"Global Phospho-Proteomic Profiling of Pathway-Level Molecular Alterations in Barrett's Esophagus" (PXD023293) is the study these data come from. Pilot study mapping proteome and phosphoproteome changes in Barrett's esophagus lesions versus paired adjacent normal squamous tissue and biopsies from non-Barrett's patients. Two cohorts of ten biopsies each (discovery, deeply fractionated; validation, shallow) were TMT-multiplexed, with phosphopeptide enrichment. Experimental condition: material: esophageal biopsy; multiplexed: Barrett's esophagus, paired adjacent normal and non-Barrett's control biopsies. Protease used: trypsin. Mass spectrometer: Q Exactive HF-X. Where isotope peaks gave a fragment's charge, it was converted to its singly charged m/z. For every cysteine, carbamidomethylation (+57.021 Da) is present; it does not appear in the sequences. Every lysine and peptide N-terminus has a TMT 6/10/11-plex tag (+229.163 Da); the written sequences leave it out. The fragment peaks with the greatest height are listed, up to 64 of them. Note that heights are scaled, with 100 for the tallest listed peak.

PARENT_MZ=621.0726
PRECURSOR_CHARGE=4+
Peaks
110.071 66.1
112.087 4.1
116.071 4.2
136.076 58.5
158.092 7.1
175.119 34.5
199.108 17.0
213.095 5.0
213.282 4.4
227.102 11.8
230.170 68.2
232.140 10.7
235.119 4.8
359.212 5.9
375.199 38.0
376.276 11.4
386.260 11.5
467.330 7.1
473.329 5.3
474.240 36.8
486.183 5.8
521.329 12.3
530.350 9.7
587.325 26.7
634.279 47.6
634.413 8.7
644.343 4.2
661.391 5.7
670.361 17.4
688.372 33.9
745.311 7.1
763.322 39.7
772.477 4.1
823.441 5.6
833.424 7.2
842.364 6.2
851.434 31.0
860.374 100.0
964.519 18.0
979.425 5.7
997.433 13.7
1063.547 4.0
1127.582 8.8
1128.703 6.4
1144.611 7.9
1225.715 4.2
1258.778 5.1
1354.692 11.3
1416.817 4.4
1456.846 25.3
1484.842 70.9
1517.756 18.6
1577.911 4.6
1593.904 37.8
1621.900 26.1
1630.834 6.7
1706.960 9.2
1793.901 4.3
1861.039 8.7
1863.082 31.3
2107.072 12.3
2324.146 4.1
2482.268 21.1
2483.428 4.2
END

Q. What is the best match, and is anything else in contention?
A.
1. EDITYLYKHPEGSDAER (prob. 99%)

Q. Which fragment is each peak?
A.
| m/z | ion |
|---|---|
| 110.07 | Imm-H |
| 112.09 | Imm-R-NH3 |
| 136.08 | Imm-Y |
| 158.09 | y1-NH3 |
| 175.12 | y1 |
| 199.11 | internal-PE-CO |
| 227.10 | internal-PE |
| 230.17 | whole tag |
| 235.12 | internal-HP |
| 359.21 | b1 |
| 375.20 | y3 |
| 474.24 | b2 |
| 486.18 | internal-PEGSD |
| 521.33 | internal-YK |
| 587.33 | b3 |
| 634.28 | y6 |
| 634.41 | internal-LYK |
| 670.36 | b4-H2O |
| 688.37 | b4 |
| 745.31 | y7-H2O |
| 763.32 | y7 |
| 823.44 | a5 |
| 833.42 | b5-H2O |
| 842.36 | y8-H2O |
| 851.43 | b5 |
| 860.37 | y8 |
| 964.52 | b6 |
| 979.43 | y9-H2O |
| 997.43 | y9 |
| 1127.58 | b7 |
| 1354.69 | y10 |
| 1456.85 | a8 |
| 1484.84 | b8 |
| 1517.76 | y11 |
| 1593.90 | a9 |
| 1621.90 | b9 |
| 1630.83 | y12 |
| 1793.90 | y13 |
| 2107.07 | b14 |

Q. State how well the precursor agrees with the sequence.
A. The m/z calculates to 621.0720, so the error is +1.0 ppm.

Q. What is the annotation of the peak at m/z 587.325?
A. At m/z 587.325: b3, corresponding to the first 3 residues (EDI), charge 1+.

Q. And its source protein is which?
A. Protein-glutamine gamma-glutamyltransferase K (TGM1, P22735), residues 538 to 554.